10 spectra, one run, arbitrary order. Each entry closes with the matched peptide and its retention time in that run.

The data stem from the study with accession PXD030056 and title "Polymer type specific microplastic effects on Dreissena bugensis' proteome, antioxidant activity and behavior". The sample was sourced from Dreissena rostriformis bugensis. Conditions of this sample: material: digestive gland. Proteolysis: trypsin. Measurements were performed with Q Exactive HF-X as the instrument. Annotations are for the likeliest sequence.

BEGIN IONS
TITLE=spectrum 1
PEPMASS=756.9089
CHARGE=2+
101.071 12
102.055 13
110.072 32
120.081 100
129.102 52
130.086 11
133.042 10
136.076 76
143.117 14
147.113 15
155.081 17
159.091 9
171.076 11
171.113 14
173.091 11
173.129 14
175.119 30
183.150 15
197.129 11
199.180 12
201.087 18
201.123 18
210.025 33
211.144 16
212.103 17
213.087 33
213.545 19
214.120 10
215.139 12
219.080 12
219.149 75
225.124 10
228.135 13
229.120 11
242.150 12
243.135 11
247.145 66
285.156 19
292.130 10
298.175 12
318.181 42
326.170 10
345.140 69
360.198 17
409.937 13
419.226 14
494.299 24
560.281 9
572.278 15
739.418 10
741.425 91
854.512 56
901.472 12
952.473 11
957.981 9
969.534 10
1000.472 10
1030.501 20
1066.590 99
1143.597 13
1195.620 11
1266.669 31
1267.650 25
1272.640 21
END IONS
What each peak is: 175.119 (y(1)), 741.425 (y(6)), 854.512 (y(7)), 969.534 (y(8)), 1066.590 (y(9)), 1266.669 (y(11)), 247.145 (b(2)), 318.181 (b(3)), 219.149 (a(2)), 326.170 (internal PDI), 101.071 (imm. Q), 102.055 (imm. E), 120.081 (imm. F)
Candidate: FVAEPDIPELVQR (confident, 99%)
Elution time: 110.0 minutes

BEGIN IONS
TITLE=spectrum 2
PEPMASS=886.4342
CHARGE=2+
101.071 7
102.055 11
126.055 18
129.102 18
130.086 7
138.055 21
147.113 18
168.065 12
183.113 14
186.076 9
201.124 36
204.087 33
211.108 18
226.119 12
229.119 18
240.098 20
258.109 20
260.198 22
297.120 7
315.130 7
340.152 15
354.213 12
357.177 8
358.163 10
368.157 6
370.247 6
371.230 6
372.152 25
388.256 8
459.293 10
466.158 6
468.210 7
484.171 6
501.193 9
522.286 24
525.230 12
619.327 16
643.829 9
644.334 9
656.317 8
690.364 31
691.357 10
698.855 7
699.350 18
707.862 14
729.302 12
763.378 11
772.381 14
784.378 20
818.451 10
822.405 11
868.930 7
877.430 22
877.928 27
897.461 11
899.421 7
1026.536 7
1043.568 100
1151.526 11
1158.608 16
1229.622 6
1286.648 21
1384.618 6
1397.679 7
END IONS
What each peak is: 147.113 (y(1)), 260.198 (y(2)), 388.256 (y(3)), 459.293 (y(4)), 619.327 (y(5)), 690.364 (y(6)), 818.451 (y(7)), 1043.568 (y(9)), 522.286 (y(9)^2), 1158.608 (y(10)), 1229.622 (y(11)), 1286.648 (y(12)), 643.829 (y(12)^2), 707.862 (y(13)^2), 772.381 (y(14)^2), 229.119 (b(2)), 358.163 (b(3)), 729.302 (b(7)), 1384.618 (b(13)), 129.102 (y(1)-H2O), 130.086 (y(1)-NH3), 370.247 (y(3)-H2O), 371.230 (y(3)-NH3), 1026.536 (y(9)-NH3), 1397.679 (y(13)-NH3), 698.855 (y(13)-H2O^2), 699.350 (y(13)-NH3^2), 763.378 (y(14)-H2O^2), 211.108 (b(2)-H2O), 340.152 (b(3)-H2O), 468.210 (b(4)-H2O), 525.230 (b(5)-H2O), 102.055 (a(1)), 201.124 (a(2)), 877.430 (precursor-H2O^2), 877.928 (precursor-NH3^2), 226.119 (internal PQ), 240.098 (internal EQ-H2O), 258.109 (internal EQ), 297.120 (internal EQG-H2O), 315.130 (internal EQG), 354.213 (internal PQK), 357.177 (internal VEQ), 372.152 (internal QGAD), 656.317 (internal PQKAC(+57.02)A), 101.071 (imm. Q), 644.334 (y(12)^2+i)
Candidate: EVEQGADPQKAC(+57.02)AQLK (confident, 99%)
Elution time: 45.5 minutes

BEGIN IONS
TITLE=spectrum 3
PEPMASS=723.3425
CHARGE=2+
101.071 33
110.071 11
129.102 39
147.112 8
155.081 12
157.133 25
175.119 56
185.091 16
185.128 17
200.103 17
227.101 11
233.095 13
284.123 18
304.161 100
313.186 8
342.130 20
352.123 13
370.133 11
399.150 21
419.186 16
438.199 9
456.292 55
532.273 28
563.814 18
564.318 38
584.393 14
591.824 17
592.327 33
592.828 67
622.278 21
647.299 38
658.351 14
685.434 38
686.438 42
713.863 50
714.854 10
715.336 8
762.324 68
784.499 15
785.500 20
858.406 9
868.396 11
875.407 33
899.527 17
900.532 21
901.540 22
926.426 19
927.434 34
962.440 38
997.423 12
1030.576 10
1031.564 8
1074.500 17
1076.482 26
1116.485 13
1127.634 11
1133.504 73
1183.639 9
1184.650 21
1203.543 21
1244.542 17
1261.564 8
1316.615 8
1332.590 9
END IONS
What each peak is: 175.119 (y(1)), 304.161 (y(2)), 419.186 (y(3)), 532.273 (y(4)), 647.299 (y(5)), 762.324 (y(6)), 875.407 (y(7)), 962.440 (y(8)), 1076.482 (y(9)), 1133.504 (y(10)), 1261.564 (y(11)), 1332.590 (y(12)), 185.128 (b(2)), 313.186 (b(3)), 1116.485 (y(10)-NH3), 1244.542 (y(11)-NH3), 622.278 (y(11)-H2O^2), 157.133 (a(2)), 101.071 (imm. Q)
Candidate: IAQGNSIDDIDER (probable, 90%)
Elution time: 61.9 minutes

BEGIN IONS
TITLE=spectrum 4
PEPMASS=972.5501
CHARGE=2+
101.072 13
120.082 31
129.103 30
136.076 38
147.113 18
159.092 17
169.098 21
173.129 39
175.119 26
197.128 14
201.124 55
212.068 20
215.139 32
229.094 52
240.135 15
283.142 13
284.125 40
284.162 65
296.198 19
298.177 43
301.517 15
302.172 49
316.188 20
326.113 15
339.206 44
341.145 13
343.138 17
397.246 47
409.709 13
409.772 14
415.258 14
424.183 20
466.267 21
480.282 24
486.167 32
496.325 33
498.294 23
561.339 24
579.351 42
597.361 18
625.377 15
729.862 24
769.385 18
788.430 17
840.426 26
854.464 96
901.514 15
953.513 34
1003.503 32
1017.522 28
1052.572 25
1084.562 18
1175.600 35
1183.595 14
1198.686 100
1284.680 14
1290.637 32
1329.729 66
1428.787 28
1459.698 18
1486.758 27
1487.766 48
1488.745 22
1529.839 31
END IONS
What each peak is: 147.113 (y(1)), 496.325 (y(4)), 625.377 (y(5)), 788.430 (y(6)), 901.514 (y(7)), 1198.686 (y(10)), 1329.729 (y(11)), 1428.787 (y(12)), 1529.839 (y(13)), 201.124 (b(2)), 302.172 (b(3)), 415.258 (b(4)), 129.103 (y(1)-H2O), 284.162 (b(3)-H2O), 397.246 (b(4)-H2O), 498.294 (b(5)-H2O), 597.361 (b(6)-H2O), 173.129 (a(2)), 298.177 (internal PTV), 316.188 (internal TIT), 136.076 (imm. Y)
Candidate: TVTITVMPTVIYEHIVK (confident, 99%)
Elution time: 129.3 minutes

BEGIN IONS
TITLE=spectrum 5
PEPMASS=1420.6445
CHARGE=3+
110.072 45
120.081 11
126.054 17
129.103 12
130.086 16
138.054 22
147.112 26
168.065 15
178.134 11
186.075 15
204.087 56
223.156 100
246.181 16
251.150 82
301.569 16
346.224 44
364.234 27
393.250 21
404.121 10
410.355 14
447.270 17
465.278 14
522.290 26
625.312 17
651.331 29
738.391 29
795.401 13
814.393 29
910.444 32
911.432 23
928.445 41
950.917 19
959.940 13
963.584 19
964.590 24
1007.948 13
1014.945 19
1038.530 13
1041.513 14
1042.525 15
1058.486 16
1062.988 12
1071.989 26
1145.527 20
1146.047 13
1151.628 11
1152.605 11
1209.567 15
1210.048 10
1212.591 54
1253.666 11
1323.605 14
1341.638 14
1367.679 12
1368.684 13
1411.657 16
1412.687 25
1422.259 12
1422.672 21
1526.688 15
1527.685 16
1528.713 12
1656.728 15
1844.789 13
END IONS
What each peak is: 147.112 (y(1)), 246.181 (y(2)), 393.250 (y(3)), 522.290 (y(4)), 651.331 (y(5)), 814.393 (y(6)), 928.445 (y(7)), 1041.513 (y(8)), 1212.591 (y(10)), 1526.688 (y(13)), 251.150 (b(2)), 364.234 (b(3)), 465.278 (b(4)), 625.312 (b(5)), 738.391 (b(6)), 910.444 (b(8)), 1038.530 (b(9)), 1151.628 (b(10)), 1367.679 (b(12)), 950.917 (b(16)^2), 1014.945 (b(17)^2), 129.103 (y(1)-H2O), 130.086 (y(1)-NH3), 911.432 (y(7)-NH3), 1323.605 (y(11)-NH3), 346.224 (b(3)-H2O), 447.270 (b(4)-H2O), 1062.988 (b(18)-NH3^2), 223.156 (a(2)), 404.121 (internal C(+57.02)DQ), 110.072 (imm. H), 120.081 (imm. F), 1042.525 (y(8)+i), 1368.684 (b(12)+i), 1527.685 (y(13)+i)
Candidate: HILTC(+57.02)LGDKLTDEEC(+57.02)DQLFQGMEDAQGNINYEEFVK (confident, 99%)
Elution time: 145.5 minutes

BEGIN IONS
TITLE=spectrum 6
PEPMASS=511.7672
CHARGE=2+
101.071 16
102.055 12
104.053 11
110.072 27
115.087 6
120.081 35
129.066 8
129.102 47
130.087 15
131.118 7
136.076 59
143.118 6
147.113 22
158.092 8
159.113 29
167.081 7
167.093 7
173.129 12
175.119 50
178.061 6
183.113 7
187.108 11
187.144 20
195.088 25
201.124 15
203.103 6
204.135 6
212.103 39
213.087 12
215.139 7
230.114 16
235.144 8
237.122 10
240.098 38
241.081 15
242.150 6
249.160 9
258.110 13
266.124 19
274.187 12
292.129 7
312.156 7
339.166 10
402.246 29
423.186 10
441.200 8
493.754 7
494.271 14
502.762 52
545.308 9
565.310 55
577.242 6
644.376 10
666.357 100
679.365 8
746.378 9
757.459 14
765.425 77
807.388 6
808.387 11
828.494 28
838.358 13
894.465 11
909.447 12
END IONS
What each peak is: 175.119 (y(1)), 274.187 (y(2)), 402.246 (y(3)), 565.310 (y(4)), 666.357 (y(5)), 765.425 (y(6)), 894.465 (y(7)), 258.110 (b(2)), 158.092 (y(1)-NH3), 240.098 (b(2)-H2O), 241.081 (b(2)-NH3), 339.166 (b(3)-H2O), 441.200 (b(4)-NH3), 101.071 (a(1)), 230.114 (a(2)), 502.762 (precursor-H2O^2), 173.129 (internal VT-CO), 183.113 (internal VT-H2O), 201.124 (internal VT), 292.129 (internal YQ), 102.055 (imm. E), 136.076 (imm. Y)
Candidate: QEVTYQVR (confident, 99%)
Elution time: 45.0 minutes

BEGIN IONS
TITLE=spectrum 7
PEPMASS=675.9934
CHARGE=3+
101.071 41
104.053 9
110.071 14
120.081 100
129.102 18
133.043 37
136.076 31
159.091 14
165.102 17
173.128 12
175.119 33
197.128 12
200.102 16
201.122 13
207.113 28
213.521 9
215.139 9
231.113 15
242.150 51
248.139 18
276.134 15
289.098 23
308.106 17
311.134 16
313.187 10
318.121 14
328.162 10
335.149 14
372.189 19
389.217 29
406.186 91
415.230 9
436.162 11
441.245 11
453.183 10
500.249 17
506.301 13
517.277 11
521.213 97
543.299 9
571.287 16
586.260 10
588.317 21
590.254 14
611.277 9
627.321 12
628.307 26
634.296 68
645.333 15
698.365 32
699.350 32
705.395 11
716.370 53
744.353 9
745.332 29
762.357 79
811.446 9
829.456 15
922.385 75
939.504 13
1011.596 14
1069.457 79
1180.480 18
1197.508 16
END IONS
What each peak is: 175.119 (y(1)), 335.149 (y(2)), 406.186 (y(3)), 521.213 (y(4)), 634.296 (y(5)), 762.357 (y(6)), 922.385 (y(7)), 1069.457 (y(8)), 1197.508 (y(9)), 276.134 (b(2)), 389.217 (b(3)), 517.277 (b(4)), 588.317 (b(5)), 645.333 (b(6)), 716.370 (b(7)), 829.456 (b(8)), 318.121 (y(2)-NH3), 744.353 (y(6)-H2O), 745.332 (y(6)-NH3), 453.183 (y(7)-NH3^2), 1180.480 (y(9)-NH3), 590.254 (y(9)-H2O^2), 372.189 (b(3)-NH3), 500.249 (b(4)-NH3), 571.287 (b(5)-NH3), 627.321 (b(6)-H2O), 628.307 (b(6)-NH3), 698.365 (b(7)-H2O), 699.350 (b(7)-NH3), 811.446 (b(8)-H2O), 939.504 (b(9)-H2O), 101.071 (a(1)), 248.139 (a(2)), 200.102 (internal QA), 242.150 (internal LQ), 289.098 (internal C(+57.02)Q), 308.106 (internal FC(+57.02)), 313.187 (internal LQA), 328.162 (internal QAGA), 436.162 (internal QFC(+57.02)), 120.081 (imm. F), 133.043 (imm. C(cam))
Candidate: QFLQAGALQFC(+57.02)QIDAC(+57.02)R (confident, 99%)
Elution time: 118.7 minutes

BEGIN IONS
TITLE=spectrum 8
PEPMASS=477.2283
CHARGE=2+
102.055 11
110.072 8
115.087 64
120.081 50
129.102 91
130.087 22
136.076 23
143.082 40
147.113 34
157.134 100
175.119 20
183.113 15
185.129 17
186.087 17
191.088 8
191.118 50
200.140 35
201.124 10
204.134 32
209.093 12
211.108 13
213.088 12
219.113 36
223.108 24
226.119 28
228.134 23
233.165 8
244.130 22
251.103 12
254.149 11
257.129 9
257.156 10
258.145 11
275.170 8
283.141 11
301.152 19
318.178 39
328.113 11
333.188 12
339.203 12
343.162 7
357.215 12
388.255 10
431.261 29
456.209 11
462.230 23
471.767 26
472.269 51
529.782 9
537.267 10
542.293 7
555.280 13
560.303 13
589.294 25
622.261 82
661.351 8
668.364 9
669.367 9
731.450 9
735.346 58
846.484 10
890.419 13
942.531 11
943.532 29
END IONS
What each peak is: 175.119 (y(1)), 333.188 (y(3)), 462.230 (y(4)), 622.261 (y(5)), 735.346 (y(6)), 219.113 (b(2)), 223.108 (y(4)-NH3^2), 191.118 (a(2)), 102.055 (imm. E), 120.081 (imm. F)
Candidate: AFIC(+57.02)EASR (confident, 98%)
Apparently also in the isolation window: AIDKLDNTEINGK [z=3] - 147.113 (y(1)), 185.129 (b(2)), 204.134 (y(2)), 318.178 (y(3)), 431.261 (y(4)), 560.303 (y(5)), 661.351 (y(6)), 890.419 (y(8))
Elution time: 50.1 minutes

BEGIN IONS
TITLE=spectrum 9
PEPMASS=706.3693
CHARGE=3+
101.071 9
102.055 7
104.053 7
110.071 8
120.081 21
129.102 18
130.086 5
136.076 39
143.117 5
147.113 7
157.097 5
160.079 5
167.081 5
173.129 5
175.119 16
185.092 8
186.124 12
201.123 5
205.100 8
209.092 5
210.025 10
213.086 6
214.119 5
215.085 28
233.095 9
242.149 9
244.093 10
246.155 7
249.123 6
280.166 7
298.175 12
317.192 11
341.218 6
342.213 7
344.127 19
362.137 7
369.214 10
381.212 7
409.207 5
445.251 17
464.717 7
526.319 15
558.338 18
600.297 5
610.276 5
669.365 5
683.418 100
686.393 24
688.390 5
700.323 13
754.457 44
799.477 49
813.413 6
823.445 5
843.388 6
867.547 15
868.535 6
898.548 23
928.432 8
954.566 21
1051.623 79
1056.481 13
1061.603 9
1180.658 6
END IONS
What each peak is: 175.119 (y(1)), 246.155 (y(2)), 317.192 (y(3)), 445.251 (y(4)), 558.338 (y(5)), 686.393 (y(6)), 799.477 (y(7)), 898.548 (y(8)), 1061.603 (y(9)), 214.119 (b(2)), 342.213 (b(3)), 700.323 (b(6)), 813.413 (b(7)), 928.432 (b(8)), 464.717 (b(8)^2), 1056.481 (b(9)), 610.276 (b(10)^2), 669.365 (y(6)-NH3), 186.124 (a(2)), 341.218 (internal VIQ), 101.071 (imm. Q), 102.055 (imm. E), 136.076 (imm. Y)
Candidate: NVKDENIDQYVIQLQAAR (confident, 99%)
Elution time: 103.9 minutes

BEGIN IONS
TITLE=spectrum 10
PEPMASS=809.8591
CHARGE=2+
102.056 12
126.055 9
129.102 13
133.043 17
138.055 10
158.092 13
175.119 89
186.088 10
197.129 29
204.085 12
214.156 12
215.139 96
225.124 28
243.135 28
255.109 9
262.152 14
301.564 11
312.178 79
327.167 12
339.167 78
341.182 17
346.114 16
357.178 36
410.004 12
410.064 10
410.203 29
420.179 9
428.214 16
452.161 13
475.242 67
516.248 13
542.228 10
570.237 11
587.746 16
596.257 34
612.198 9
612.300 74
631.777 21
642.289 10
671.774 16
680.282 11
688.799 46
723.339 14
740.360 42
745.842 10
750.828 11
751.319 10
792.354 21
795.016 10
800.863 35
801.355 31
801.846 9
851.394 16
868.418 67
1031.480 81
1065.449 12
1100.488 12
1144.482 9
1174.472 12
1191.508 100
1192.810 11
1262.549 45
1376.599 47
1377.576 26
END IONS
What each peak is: 175.119 (y(1)), 312.178 (y(2)), 475.242 (y(3)), 612.300 (y(4)), 740.360 (y(5)), 868.418 (y(6)), 1031.480 (y(7)), 516.248 (y(7)^2), 1191.508 (y(8)), 596.257 (y(8)^2), 1262.549 (y(9)), 631.777 (y(9)^2), 1376.599 (y(10)), 688.799 (y(10)^2), 243.135 (b(2)), 357.178 (b(3)), 428.214 (b(4)), 1144.482 (b(9)), 158.092 (y(1)-NH3), 723.339 (y(5)-NH3), 851.394 (y(6)-NH3), 587.746 (y(8)-NH3^2), 680.282 (y(10)-NH3^2), 225.124 (b(2)-H2O), 339.167 (b(3)-H2O), 410.203 (b(4)-H2O), 570.237 (b(5)-H2O), 102.056 (a(1)), 215.139 (a(2)), 800.863 (precursor-H2O^2), 801.355 (precursor-NH3^2), 186.088 (internal NA), 452.161 (internal C(+57.02)YQ), 133.043 (imm. C(cam))
Candidate: EINAC(+57.02)YQQHYHR (confident, 99%)
Elution time: 35.2 minutes